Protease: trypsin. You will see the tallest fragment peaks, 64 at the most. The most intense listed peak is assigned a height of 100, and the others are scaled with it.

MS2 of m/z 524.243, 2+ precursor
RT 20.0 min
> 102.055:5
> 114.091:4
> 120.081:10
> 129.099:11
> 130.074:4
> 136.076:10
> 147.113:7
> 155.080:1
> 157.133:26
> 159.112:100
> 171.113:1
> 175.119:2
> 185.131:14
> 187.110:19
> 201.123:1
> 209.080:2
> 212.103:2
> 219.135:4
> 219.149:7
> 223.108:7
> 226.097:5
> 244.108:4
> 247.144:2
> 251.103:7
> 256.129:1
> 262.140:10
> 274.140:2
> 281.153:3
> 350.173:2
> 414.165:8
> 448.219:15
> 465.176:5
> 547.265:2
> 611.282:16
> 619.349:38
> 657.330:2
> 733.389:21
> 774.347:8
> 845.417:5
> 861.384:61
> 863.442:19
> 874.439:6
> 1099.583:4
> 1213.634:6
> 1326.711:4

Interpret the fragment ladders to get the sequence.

The precursor has m/z 524.243 and charge 2+, which gives a neutral mass of 1046.471 Da.

y series, C-terminal end first, starting from the mass of water plus a proton (19.018):
y1 147.113: +128.095 = K
y2 262.140: +115.027 = D
y3 448.219: +186.079 = W
y4 611.282: +163.063 = Y
y5 774.347: +163.065 = Y
y6 861.384: +87.037 = S
Whole peptide (MH+) minus the last y ion: 186.09 = a gap (could be W, or S + V, in either order)

b series from the N-terminal end, starting value H+ (1.007):
b2 187.110: +186.103 = a gap (could be S + V, in either order)
b3 274.140: +87.030 = S

The steps fix [gap 186.103]SYYWDK, where a mass stands for residues that they leave open.

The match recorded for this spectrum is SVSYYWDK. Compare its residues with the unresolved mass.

186.103: SV, 186.100 by calculation
The whole peptide comes to 1046.471 Da, against 1046.471 measured.

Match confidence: 0.99
Peaks accounted for:
- 136.08: imm(Y)
- 147.11: y(1)
- 159.11: a(2)
- 187.11: b(2)
- 223.11: SY-CO internal
- 251.10: SY internal
- 256.13: b(3)-H2O
- 262.14: y(2)
- 274.14: b(3)
- 350.17: VSY internal
- 414.17: SYY internal
- 448.22: y(3)
- 465.18: YWD internal
- 611.28: y(4)
- 774.35: y(5)
- 861.38: y(6)